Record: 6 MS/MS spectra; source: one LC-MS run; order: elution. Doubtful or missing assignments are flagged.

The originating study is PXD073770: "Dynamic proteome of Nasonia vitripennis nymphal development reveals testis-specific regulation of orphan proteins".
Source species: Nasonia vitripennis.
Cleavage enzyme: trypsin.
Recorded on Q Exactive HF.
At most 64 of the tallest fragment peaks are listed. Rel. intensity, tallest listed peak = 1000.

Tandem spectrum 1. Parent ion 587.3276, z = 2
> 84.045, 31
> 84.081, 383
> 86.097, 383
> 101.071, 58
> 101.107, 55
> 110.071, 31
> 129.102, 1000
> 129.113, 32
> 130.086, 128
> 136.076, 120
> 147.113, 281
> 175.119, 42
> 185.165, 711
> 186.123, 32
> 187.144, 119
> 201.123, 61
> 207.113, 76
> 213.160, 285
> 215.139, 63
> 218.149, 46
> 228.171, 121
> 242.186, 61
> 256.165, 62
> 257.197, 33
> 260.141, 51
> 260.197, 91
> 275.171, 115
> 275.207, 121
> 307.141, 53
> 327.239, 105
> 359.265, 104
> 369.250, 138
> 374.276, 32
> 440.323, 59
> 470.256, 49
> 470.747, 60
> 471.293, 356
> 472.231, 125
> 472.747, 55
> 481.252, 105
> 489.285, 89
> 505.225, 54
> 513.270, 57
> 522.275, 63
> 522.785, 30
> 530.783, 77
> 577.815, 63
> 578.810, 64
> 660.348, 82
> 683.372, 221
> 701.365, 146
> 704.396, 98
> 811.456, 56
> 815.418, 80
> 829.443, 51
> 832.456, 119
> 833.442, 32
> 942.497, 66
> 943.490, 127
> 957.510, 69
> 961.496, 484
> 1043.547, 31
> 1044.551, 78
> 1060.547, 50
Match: KTMKPDPVGAK with an M+2 precursor (99%)
Molecular formula: C51H90N14O15S
Monoisotopic mass: 1170.6431 Da
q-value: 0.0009
Protein's organism: Nasonia vitripennis
Marked peaks:
- 84.081: K-NH3 immonium
- 101.107: a1+
- 129.102: y1-H2O+
- 130.086: y1-NH3+
- 147.113: y1+
- 201.123: y2-NH3+
- 218.149: y2+
- 275.171: y3+
- 471.293: y5+
- 489.285: b4+
- 513.270: b10++
- 522.275: y10++
- 577.815: precursor-NH3++
- 683.372: y7+
- 701.365: b6+
- 811.456: y8+
- 942.497: y9+
- 1043.547: y10+
- 1044.551: y10+ 13C

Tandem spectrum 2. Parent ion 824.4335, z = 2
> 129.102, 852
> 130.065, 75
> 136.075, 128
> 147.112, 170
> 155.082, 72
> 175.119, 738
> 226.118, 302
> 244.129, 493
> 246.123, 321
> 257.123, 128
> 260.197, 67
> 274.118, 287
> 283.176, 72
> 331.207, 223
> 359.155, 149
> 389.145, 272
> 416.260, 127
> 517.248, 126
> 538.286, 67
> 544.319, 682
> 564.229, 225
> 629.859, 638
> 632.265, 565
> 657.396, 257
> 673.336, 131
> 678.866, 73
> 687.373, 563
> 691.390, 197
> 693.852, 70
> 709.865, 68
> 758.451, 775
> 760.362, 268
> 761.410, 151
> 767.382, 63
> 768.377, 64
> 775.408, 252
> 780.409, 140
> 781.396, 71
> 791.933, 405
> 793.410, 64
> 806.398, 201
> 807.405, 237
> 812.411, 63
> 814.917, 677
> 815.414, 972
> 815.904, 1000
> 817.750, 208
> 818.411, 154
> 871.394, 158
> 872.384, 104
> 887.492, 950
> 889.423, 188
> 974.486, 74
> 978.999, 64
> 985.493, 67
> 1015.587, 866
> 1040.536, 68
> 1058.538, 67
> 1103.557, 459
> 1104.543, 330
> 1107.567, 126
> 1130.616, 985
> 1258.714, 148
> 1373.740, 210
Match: SWDKDKETIGAQIR with an M+1 precursor (99%)
Molecular formula: C71H115N21O24
Monoisotopic mass: 1645.8424 Da
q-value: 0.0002
Protein's organism: Nasonia vitripennis
Marked peaks:
- 175.119: y1+
- 244.129: int DK
- 246.123: a2+
- 257.123: int GAQ
- 274.118: b2+
- 359.155: int DKD
- 389.145: b3+
- 416.260: y3+
- 544.319: y5+
- 629.859: y11++
- 632.265: b5+
- 687.373: y12++
- 758.451: y7+
- 760.362: b6+
- 780.409: y13++
- 814.917: precursor-H2O++
- 815.414: precursor-NH3++
- 871.394: b7-H2O+
- 872.384: b7-NH3+
- 887.492: y8+
- 1015.587: y9+
- 1130.616: y10+
- 1258.714: y11+
- 1373.740: y12+

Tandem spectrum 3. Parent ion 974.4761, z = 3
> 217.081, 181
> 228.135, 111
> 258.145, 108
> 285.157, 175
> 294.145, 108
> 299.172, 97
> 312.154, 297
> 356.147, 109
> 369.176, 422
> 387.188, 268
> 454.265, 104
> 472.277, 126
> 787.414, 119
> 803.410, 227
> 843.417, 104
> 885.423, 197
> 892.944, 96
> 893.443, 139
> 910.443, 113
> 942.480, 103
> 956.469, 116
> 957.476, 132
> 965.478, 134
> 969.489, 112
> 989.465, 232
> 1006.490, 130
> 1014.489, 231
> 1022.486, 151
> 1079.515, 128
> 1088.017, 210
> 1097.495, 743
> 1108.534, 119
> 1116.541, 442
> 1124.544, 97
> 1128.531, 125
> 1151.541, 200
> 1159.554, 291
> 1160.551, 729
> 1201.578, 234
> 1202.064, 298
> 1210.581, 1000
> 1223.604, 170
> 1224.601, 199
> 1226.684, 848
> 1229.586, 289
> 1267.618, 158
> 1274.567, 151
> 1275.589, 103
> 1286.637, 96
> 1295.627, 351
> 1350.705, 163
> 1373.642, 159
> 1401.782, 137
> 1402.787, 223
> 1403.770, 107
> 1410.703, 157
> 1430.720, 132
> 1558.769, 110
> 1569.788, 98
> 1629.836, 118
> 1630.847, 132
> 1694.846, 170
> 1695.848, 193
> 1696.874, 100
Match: ESIGITSGFNEVQAIVDHHHQNMEVK with an M+2 precursor (99%)
Molecular formula: C125H195N37O42S
Monoisotopic mass: 2918.3981 Da
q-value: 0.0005
Protein's organism: Nasonia vitripennis
Marked peaks:
- 217.081: b2+
- 228.135: int VQ
- 258.145: int SIG
- 299.172: int VQA
- 312.154: b3-H2O+
- 369.176: b4-H2O+
- 387.188: b4+
- 843.417: y14++
- 885.423: y7+
- 892.944: y15++
- 893.443: y15++ 13C
- 957.476: y16++
- 989.465: b10-NH3+
- 1006.490: b10+
- 1014.489: y17++
- 1022.486: y8+
- 1079.515: y18-NH3++
- 1088.017: y18++
- 1116.541: y19++
- 1151.541: y20-NH3++
- 1159.554: y9+
- 1160.551: y9+ 13C
- 1201.578: y21-H2O++
- 1202.064: y21-NH3++
- 1210.581: y21++
- 1274.567: y10+
- 1286.637: y23-H2O++
- 1295.627: y23++
- 1373.642: y11+

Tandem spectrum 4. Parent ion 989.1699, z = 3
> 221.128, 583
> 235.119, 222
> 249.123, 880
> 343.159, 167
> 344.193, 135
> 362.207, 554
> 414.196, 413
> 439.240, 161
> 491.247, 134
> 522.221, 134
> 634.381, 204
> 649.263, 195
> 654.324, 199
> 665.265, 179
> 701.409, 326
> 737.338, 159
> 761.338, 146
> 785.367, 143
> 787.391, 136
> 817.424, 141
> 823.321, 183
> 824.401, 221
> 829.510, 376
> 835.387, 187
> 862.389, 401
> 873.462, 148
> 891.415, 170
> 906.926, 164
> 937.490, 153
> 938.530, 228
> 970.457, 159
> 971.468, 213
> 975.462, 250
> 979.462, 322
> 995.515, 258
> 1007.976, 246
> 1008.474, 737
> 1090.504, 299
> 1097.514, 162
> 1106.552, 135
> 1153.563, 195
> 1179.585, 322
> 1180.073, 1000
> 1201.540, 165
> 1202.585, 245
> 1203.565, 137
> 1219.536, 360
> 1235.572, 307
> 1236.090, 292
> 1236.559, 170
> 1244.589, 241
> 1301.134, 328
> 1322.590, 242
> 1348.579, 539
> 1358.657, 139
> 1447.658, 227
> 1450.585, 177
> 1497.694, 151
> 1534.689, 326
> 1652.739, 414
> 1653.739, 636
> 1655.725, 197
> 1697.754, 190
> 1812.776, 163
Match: LRQFGVKPILDYSVEEDITQEEAER with an M+1 precursor (99%)
Molecular formula: C130H206N34O45
Monoisotopic mass: 2963.4876 Da
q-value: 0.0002
Marked peaks:
- 634.381: b11++
- 701.409: b6+
- 761.338: y6+
- 829.510: b7+
- 862.389: y7+
- 975.462: y8+
- 995.515: b17++
- 1090.504: y9+
- 1201.540: y10-H2O+
- 1219.536: y10+
- 1348.579: y11+
- 1447.658: y12+
- 1534.689: y13+
- 1697.754: y14+
- 1812.776: y15+

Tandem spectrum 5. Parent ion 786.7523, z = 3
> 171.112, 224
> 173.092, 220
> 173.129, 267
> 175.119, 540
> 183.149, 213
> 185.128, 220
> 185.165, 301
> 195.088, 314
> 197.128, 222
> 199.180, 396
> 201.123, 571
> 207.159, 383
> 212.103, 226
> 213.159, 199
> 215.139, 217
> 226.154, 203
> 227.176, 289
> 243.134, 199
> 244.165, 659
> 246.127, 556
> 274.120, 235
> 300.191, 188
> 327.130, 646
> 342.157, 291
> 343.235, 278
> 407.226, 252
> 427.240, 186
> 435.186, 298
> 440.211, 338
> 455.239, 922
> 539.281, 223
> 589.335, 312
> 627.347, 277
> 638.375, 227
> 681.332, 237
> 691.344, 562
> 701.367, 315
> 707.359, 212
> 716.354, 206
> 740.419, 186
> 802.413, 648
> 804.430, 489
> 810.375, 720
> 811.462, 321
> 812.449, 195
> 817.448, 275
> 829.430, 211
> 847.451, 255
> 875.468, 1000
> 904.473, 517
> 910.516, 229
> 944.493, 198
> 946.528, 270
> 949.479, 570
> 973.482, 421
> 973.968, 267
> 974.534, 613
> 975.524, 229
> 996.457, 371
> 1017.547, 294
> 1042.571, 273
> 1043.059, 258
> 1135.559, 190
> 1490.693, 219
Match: C[Carbamidomethyl]LSQDVPKAVEILSDIIQNSK with an M+1 precursor (65%)
Marked peaks:
- 246.127: a2+
- 274.120: b2+
- 589.335: y5+
- 817.448: y7+
- 904.473: y8+
- 1017.547: y9+
- 1042.571: y19++

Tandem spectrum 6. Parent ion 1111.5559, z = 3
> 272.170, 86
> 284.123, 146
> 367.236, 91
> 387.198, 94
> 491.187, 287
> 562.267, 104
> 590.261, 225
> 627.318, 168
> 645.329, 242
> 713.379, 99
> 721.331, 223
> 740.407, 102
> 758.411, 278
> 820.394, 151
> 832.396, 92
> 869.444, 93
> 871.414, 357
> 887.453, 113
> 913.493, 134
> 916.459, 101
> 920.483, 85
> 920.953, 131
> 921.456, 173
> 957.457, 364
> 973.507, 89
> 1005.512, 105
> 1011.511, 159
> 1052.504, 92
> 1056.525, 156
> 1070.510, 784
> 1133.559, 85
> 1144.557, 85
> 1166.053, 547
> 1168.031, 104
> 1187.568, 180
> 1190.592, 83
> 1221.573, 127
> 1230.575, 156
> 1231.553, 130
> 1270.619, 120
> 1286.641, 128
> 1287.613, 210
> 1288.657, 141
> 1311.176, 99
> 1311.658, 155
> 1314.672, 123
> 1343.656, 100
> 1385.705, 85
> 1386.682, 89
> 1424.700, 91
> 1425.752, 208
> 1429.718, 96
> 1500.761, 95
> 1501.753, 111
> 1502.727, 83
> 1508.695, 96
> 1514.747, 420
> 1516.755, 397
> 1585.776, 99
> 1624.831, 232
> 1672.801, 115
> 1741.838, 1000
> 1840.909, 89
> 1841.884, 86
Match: AIMESLLLEPMFDVPGSDVVMVHVTEGC[Carbamidomethyl]VR with an M+2 precursor (90%)
Molecular formula: C145H236N36O45S4
Monoisotopic mass: 3329.6168 Da
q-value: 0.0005
Protein's organism: Nasonia vitripennis
Marked peaks:
- 590.261: int PMFDV
- 627.318: b6-H2O+
- 645.329: b6+
- 721.331: y6+
- 740.407: b7-H2O+
- 758.411: b7+
- 820.394: y7+
- 871.414: y16++
- 920.953: y17++
- 921.456: y17++ 13C
- 957.457: y8+
- 1056.525: y9+
- 1166.053: y21++
- 1187.568: y10+
- 1221.573: y22-H2O++
- 1230.575: y22++
- 1286.641: y11+
- 1343.656: y24++
- 1385.705: y12+
- 1741.838: y16+
- 1840.909: y17+